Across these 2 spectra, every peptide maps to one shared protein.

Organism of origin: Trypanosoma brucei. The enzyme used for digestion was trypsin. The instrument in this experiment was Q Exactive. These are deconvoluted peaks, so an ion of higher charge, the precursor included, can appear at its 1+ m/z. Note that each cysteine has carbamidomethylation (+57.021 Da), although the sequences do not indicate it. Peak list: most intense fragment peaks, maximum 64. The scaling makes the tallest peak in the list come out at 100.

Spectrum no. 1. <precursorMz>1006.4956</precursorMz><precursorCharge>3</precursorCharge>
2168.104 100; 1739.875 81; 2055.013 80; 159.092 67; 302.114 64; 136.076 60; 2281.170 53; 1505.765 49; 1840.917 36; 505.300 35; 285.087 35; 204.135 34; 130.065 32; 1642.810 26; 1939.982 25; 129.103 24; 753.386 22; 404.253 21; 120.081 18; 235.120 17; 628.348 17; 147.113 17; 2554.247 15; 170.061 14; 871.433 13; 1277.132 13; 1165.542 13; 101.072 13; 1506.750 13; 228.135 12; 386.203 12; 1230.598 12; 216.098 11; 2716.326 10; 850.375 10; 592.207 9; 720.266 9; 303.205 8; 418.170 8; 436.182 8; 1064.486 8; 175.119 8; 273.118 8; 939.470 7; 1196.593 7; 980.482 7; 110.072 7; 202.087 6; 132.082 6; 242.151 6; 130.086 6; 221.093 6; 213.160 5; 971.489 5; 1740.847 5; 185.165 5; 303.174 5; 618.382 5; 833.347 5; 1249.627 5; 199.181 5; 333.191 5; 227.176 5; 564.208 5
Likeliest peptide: WDYGSQLIDVTPHPNNQTDFAITTVGK
Estimated confidence: high, 99%
What each peak is:
147.113 y1
204.135 y2
303.205 y3
404.253 y4
505.300 y5
618.382 y6
1505.765 y14
753.386 y14 2+
1642.810 y15
1739.875 y16
1840.917 y17
1939.982 y18
2055.013 y19
2168.104 y20
2281.170 y21
302.114 b2
850.375 b7
129.103 y1-H2O
130.086 y1-NH3
720.266 b6-NH3
833.347 b7-NH3
199.181 int. LI-CO
216.098 int. SQ
221.093 int. YG
227.176 int. LI
235.120 int. PH
242.151 int. QL
273.118 int. GSQ
386.203 int. GSQL
436.182 int. YGSQ
101.072 immonium Q
110.072 immonium H
120.081 immonium F
136.076 immonium Y
159.092 immonium W

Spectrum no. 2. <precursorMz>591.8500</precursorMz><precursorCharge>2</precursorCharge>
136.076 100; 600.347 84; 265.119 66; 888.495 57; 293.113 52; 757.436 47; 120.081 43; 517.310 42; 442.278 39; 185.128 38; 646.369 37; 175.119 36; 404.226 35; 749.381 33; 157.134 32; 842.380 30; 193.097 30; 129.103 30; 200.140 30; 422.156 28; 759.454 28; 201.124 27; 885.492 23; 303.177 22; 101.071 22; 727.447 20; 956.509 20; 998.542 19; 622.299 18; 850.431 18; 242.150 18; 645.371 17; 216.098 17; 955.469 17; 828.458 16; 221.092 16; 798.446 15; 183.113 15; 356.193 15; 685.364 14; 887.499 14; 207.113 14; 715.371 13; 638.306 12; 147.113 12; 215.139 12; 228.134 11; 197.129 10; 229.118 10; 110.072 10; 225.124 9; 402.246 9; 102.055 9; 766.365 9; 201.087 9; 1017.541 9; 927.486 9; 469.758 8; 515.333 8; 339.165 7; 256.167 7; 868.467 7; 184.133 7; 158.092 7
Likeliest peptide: LALQNQLVQR
Estimated confidence: high, 99%
What each peak is:
175.119 y1
303.177 y2
402.246 y3
515.333 y4
757.436 y6
885.492 y7
185.128 b2
158.092 y1-NH3
868.467 y7-NH3
157.134 a2
101.071 immonium Q

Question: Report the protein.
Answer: Endosomal trafficking protein RME-8, putative (Tb06.2N9.230, Q584Z0).